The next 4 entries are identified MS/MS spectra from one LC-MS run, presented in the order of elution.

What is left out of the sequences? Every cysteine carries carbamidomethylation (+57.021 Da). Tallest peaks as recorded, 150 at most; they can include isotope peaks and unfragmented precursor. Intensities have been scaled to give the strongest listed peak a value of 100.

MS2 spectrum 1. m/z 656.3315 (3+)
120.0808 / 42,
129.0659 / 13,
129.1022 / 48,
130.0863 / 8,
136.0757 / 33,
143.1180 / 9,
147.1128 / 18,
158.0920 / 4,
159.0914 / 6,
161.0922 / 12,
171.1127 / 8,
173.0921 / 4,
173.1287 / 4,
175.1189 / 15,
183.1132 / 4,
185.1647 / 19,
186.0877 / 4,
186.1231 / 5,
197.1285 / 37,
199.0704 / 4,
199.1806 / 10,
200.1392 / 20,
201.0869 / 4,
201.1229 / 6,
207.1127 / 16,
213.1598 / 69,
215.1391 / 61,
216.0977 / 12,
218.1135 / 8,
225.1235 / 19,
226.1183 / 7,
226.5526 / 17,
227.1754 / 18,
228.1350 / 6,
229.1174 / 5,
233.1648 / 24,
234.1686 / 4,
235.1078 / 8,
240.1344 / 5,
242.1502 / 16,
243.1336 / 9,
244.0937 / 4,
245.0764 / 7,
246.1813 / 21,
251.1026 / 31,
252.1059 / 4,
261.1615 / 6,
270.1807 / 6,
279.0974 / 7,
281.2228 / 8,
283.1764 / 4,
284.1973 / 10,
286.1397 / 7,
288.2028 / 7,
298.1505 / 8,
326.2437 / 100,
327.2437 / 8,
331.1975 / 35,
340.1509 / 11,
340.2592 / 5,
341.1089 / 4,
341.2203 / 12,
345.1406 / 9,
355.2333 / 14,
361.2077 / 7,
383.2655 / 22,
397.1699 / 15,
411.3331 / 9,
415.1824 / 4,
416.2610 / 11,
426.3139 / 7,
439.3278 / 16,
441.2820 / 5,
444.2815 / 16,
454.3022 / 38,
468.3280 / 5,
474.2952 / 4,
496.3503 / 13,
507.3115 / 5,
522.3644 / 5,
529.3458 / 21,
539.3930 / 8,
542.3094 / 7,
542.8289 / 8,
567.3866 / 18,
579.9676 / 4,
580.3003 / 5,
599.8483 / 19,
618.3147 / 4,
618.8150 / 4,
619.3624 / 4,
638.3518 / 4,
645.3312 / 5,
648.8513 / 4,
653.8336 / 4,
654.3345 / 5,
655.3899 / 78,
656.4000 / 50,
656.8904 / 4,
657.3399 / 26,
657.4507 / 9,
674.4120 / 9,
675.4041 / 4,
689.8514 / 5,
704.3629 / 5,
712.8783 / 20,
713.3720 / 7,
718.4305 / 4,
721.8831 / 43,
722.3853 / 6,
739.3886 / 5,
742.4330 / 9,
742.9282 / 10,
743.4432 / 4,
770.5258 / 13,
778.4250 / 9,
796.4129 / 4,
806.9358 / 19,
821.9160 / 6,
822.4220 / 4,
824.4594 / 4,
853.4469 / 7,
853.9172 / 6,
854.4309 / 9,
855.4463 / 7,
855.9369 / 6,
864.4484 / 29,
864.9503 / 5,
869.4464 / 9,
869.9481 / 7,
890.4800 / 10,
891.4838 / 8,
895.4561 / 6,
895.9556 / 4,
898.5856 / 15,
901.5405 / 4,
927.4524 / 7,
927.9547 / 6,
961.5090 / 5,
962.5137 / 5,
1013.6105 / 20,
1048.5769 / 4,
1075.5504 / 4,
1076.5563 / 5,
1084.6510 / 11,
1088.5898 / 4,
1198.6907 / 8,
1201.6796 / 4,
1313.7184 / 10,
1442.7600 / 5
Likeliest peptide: IFDDENGKM(ox)NLSLLDVK - probable, 90%
Error: +0.5 ppm; Matched intensity: 13%; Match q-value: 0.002; Protein: D-aminoacyl-tRNA deacylase (dtd, H9UD46); Precursor neutral mass: 1965.973 Da
Identified fragments: 120.0808 -> Imm-F, 129.1022 -> y1-H2O, 130.0863 -> y1-NH3, 147.1128 -> y1, 233.1648 -> a2, 234.1686 -> a2 isotope, 246.1813 -> y2, 261.1615 -> b2, 361.2077 -> y3, 474.2952 -> y4, 674.4120 -> y6, 821.9160 -> y15-CH4SO 2+, 822.4220 -> y15-CH4SO 2+ isotope, 853.9172 -> y15 2+, 895.4561 -> y16-CH4SO 2+, 895.9556 -> y16-CH4SO 2+ isotope, 901.5405 -> y8, 927.4524 -> y16 2+, 927.9547 -> y16 2+ isotope, 1048.5769 -> y9

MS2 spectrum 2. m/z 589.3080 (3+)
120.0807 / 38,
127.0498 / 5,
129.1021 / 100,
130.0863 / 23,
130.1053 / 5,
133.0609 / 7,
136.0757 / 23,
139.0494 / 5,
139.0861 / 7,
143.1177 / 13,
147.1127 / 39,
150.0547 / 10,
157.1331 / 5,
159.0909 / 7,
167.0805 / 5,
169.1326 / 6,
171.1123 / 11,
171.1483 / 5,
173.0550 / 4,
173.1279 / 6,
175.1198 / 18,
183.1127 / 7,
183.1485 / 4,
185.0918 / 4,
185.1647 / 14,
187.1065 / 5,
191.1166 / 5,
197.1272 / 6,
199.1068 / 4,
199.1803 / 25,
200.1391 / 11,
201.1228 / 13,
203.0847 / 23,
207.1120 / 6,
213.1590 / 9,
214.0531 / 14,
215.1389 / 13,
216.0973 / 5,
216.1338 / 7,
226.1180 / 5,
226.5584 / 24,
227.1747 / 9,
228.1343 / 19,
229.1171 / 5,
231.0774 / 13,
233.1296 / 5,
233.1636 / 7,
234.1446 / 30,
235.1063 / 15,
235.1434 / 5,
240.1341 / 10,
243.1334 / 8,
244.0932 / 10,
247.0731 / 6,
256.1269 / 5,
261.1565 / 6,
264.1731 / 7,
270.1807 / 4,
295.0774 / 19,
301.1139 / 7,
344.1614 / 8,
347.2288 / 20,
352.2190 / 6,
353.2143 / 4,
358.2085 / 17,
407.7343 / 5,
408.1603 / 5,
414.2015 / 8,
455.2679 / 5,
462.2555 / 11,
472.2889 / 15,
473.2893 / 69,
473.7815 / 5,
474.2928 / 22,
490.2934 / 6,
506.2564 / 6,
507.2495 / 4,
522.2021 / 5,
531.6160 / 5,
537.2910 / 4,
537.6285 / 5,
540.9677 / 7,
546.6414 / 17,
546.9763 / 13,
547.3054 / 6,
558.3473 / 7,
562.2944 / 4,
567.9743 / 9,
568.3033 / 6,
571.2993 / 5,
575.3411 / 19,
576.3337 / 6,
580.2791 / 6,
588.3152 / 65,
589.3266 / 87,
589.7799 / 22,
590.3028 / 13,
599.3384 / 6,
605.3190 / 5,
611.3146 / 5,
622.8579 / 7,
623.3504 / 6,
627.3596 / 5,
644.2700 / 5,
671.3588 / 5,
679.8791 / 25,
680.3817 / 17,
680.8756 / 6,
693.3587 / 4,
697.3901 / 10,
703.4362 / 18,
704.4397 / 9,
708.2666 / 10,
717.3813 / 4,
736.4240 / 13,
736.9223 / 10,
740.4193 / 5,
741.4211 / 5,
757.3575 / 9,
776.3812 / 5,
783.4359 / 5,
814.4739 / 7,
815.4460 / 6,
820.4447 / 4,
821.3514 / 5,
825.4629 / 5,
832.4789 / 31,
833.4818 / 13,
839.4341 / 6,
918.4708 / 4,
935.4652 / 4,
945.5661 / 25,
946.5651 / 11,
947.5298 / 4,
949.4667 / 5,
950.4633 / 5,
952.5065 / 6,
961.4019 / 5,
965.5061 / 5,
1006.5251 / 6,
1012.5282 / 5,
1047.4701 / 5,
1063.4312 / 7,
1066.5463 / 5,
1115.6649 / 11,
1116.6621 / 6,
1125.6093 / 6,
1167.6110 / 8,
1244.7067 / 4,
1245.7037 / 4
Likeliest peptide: M(ox)M(ox)INEGLLEKLDLSK - secure, 99%
Error: +1.1 ppm; Matched intensity: 40%; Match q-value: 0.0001; Protein: Spermidine/putrescine-binding periplasmic protein (Ferpe_1698, H9UE12); Precursor neutral mass: 1764.902 Da
Identified fragments: 129.1021 -> y1-H2O, 130.0863 -> y1-NH3, 130.1053 -> y1-H2O isotope, 147.1127 -> y1, 216.1338 -> y2-H2O, 231.0774 -> b2-CH4SO, 234.1446 -> y2, 295.0774 -> b2, 301.1139 -> int NEG, 344.1614 -> b3-CH4SO, 347.2288 -> y3, 352.2190 -> y6 2+, 407.7343 -> y7-H2O 2+, 408.1603 -> b3, 414.2015 -> int INEG, 462.2555 -> y4, 473.2893 -> y8 2+, 522.2021 -> b4, 567.9743 -> precursor-CH4SO 3+, 568.3033 -> precursor-CH4SO 3+ isotope, 575.3411 -> y5, 622.8579 -> y11 2+, 644.2700 -> b6-CH4SO, 671.3588 -> y12-NH3 2+, 679.8791 -> y12 2+, 680.3817 -> y12 2+ isotope, 703.4362 -> y6, 704.4397 -> y6 isotope, 708.2666 -> b6, 736.4240 -> y13 2+, 736.9223 -> y13 2+ isotope, 757.3575 -> b7-CH4SO, 814.4739 -> y7-H2O, 815.4460 -> y7-NH3, 821.3514 -> b7, 832.4789 -> y7, 833.4818 -> y7 isotope, 945.5661 -> y8, 946.5651 -> y8 isotope, 1115.6649 -> y10, 1116.6621 -> y10 isotope, 1244.7067 -> y11, 1245.7037 -> y11 isotope

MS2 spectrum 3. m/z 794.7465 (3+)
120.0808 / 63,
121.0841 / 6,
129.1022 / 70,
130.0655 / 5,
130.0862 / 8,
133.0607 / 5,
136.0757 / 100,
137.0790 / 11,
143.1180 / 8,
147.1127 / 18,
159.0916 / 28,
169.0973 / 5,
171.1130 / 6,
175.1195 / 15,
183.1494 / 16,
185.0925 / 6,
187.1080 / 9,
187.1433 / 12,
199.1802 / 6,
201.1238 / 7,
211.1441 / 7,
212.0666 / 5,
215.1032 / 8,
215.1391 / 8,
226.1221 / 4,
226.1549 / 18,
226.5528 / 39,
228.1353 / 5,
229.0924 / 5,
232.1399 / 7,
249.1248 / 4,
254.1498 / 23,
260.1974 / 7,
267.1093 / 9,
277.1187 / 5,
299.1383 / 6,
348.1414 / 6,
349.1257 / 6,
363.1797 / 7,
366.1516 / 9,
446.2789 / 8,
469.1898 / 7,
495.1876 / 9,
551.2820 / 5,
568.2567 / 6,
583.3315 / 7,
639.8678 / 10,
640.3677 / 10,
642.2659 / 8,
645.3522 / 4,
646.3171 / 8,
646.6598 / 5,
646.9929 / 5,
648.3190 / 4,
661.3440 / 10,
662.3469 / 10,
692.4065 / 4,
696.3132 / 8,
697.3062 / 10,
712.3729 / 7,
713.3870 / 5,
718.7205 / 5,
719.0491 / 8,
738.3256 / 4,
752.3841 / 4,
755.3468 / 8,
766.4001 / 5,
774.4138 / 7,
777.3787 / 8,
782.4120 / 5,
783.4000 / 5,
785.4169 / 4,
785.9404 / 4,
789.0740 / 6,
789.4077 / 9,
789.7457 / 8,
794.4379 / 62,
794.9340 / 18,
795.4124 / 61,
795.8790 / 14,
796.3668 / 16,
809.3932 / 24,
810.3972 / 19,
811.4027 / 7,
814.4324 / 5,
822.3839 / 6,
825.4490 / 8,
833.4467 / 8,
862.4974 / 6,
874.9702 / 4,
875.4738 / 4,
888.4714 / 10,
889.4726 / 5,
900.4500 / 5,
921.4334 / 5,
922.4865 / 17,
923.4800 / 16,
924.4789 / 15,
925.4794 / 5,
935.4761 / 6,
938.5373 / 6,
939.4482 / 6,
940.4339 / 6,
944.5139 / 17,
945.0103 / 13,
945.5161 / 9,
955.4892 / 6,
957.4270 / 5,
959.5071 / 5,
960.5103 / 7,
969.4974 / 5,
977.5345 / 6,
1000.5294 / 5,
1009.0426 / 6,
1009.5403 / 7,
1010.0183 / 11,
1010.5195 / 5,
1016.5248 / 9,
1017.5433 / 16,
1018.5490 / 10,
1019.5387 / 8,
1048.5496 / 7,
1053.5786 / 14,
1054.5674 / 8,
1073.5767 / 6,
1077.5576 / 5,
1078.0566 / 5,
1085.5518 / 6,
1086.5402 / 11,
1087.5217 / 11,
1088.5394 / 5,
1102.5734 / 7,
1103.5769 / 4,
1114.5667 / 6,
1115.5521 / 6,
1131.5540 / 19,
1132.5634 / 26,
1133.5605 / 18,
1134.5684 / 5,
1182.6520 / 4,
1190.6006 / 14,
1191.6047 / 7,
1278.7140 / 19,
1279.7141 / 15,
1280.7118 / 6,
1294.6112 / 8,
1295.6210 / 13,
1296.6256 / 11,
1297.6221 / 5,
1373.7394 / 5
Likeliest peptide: NNHEFLTTFPKDLIEHWIK - secure, 99%
Error: +0.4 ppm; Matched intensity: 32%; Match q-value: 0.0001; Protein: Glutamine synthetase, type I (Ferpe_1870, H9UEH6); Precursor neutral mass: 2381.218 Da
Identified fragments: 120.0808 -> Imm-F, 121.0841 -> Imm-F isotope, 129.1022 -> y1-H2O, 130.0862 -> y1-NH3, 147.1127 -> y1, 159.0916 -> Imm-W, 212.0666 -> b2-NH3, 229.0924 -> b2, 260.1974 -> y2, 348.1414 -> b3-H2O, 349.1257 -> b3-NH3, 366.1516 -> b3, 446.2789 -> y3, 495.1876 -> b4, 583.3315 -> y4, 639.8678 -> y10 2+, 640.3677 -> y10 2+ isotope, 642.2659 -> b5, 712.3729 -> y5, 713.3870 -> y11 2+, 718.7205 -> y17 3+, 719.0491 -> y17 3+ isotope, 738.3256 -> b6-NH3, 755.3468 -> b6, 789.0740 -> precursor-NH3 3+, 789.4077 -> precursor-NH3 3+ isotope, 789.7457 -> precursor-NH3 3+ 2nd isotope, 814.4324 -> y13 2+, 825.4490 -> y6, 900.4500 -> b15 2+, 938.5373 -> y7, 939.4482 -> b8-H2O, 940.4339 -> b8-NH3, 944.5139 -> y15 2+, 945.0103 -> y15 2+ isotope, 945.5161 -> y15 2+ 2nd isotope, 957.4270 -> b8, 1000.5294 -> y16-NH3 2+, 1009.0426 -> y16 2+, 1009.5403 -> y16 2+ isotope, 1053.5786 -> y8, 1077.5576 -> y17 2+, 1078.0566 -> y17 2+ isotope, 1191.6047 -> precursor 2+, 1278.7140 -> y10, 1279.7141 -> y10 isotope, 1280.7118 -> y10 2nd isotope
Further peaks fit a co-eluting peptide: MAHEVGALLYYDGANLNAIMGR (3+, m/z 793.72): 175.1195 -> y1, 232.1399 -> y2, 363.1797 -> y3, 568.2567 -> b5, 661.3440 -> y6, 696.3132 -> b7, 809.3932 -> b8, 888.4714 -> y8, 959.5071 -> y9, 1016.5248 -> y10, 1131.5540 -> y11, 1294.6112 -> y12

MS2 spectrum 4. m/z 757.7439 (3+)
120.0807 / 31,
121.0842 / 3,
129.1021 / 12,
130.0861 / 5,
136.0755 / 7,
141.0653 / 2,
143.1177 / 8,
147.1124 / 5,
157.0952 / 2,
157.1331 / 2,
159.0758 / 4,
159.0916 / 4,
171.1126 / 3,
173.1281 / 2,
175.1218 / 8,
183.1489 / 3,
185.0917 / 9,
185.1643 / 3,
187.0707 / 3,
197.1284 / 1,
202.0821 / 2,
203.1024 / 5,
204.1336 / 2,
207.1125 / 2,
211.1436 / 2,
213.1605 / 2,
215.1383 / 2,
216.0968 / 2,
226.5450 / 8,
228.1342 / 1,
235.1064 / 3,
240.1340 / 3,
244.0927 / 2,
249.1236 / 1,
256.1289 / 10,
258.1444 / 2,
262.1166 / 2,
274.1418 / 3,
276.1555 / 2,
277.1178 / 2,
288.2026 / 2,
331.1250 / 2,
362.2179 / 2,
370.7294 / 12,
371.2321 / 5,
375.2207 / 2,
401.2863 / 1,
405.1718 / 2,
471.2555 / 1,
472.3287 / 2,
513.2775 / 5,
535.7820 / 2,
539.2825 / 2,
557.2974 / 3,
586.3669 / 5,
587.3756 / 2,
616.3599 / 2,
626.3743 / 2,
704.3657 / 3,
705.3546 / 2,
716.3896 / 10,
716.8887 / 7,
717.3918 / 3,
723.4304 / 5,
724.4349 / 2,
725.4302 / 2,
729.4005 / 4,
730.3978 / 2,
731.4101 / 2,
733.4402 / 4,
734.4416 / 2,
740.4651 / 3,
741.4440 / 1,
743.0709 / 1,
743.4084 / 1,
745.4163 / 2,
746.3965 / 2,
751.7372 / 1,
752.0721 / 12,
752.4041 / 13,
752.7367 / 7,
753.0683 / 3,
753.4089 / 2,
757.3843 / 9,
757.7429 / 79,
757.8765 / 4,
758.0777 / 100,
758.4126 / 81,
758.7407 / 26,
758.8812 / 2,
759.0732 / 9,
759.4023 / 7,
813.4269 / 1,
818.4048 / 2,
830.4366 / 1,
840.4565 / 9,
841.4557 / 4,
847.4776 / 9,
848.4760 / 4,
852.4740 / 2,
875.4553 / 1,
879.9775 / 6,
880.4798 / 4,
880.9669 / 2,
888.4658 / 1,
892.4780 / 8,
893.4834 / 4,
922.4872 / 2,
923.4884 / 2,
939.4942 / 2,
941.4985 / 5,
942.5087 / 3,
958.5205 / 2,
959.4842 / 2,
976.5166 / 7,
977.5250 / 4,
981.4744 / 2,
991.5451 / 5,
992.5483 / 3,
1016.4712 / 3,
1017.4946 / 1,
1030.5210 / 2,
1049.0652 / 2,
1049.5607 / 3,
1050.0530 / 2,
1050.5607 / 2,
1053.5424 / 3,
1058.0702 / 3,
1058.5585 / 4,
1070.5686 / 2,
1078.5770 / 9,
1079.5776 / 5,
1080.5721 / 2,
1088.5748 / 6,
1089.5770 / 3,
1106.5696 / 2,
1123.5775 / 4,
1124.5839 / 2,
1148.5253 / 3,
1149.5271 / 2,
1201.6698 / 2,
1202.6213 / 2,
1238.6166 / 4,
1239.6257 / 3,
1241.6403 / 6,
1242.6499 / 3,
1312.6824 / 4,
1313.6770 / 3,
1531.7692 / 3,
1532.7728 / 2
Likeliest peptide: RLQDIVDTFLNSEPAQLRR - secure, 99%
Error: -1.4 ppm; Matched intensity: 59%; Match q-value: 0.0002; Protein: Magnesium transporter MgtE intracellular domain-containing protein (Ferpe_0030, H9U9J9); Precursor neutral mass: 2270.210 Da
Identified fragments: 120.0807 -> Imm-F, 121.0842 -> Imm-F isotope, 175.1218 -> y1, 331.1250 -> int NSE, 362.2179 -> y6-NH3 2+, 370.7294 -> y6 2+, 371.2321 -> y6 2+ isotope, 471.2555 -> b8 2+, 513.2775 -> b4, 535.7820 -> y9 2+, 626.3743 -> b5, 716.3896 -> y12 2+, 716.8887 -> y12 2+ isotope, 717.3918 -> y12 2+ 2nd isotope, 723.4304 -> y6-NH3, 724.4349 -> y6-NH3 isotope, 725.4302 -> b6, 740.4651 -> y6, 751.7372 -> precursor-H2O 3+, 752.0721 -> precursor-NH3 3+, 752.4041 -> precursor-NH3 3+ isotope, 752.7367 -> precursor-NH3 3+ 2nd isotope, 753.0683 -> precursor-NH3 3+ 3rd isotope, 757.7429 -> precursor 3+, 758.0777 -> precursor 3+ isotope, 758.4126 -> precursor 3+ 2nd isotope, 758.7407 -> precursor 3+ 3rd isotope, 840.4565 -> b7, 841.4557 -> b7 isotope, 852.4740 -> y7-NH3, 879.9775 -> y15 2+, 880.4798 -> y15 2+ isotope, 923.4884 -> b8-H2O, 939.4942 -> y8-NH3, 941.4985 -> b8, 942.5087 -> b8 isotope, 1049.0652 -> b18 2+, 1049.5607 -> y18-NH3 2+, 1050.0530 -> y18-NH3 2+ isotope, 1050.5607 -> y18-NH3 2+ 2nd isotope, 1053.5424 -> y9-NH3, 1058.0702 -> y18 2+, 1070.5686 -> y9, 1088.5748 -> b9, 1089.5770 -> b9 isotope, 1201.6698 -> b10, 1531.7692 -> b13, 1532.7728 -> b13 isotope

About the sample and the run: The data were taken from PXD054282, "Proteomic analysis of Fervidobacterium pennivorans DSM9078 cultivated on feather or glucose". Source species: Fervidobacterium pennivorans DSM 9078. Proteins were subjected to digestion with trypsin. For these measurements the instrument was Orbitrap Exploris 480.